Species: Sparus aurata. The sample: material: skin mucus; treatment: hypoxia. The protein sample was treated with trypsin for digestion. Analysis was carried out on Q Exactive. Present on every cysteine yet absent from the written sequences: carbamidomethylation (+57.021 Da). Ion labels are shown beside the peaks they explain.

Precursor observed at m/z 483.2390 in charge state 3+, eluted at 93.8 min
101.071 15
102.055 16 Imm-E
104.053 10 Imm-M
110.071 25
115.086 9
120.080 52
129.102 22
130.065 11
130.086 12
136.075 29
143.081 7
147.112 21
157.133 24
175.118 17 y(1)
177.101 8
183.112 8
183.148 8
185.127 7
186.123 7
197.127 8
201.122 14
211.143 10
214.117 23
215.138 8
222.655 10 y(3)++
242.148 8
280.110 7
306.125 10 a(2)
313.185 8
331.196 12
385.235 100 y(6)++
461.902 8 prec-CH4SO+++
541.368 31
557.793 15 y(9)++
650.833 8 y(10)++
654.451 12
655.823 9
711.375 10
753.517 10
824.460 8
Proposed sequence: M(+15.99)WETDPLDRIR, confident
Mods: oxidation on M1 | Formula: C62H98N18O20S | Error: +1.8 ppm | Matched intensity: 30% | Cleavages seen: 5 of 10 | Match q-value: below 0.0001 | From protein: Scinderin like b (scinlb, A0A671XTT5) | Protein's organism: Sparus aurata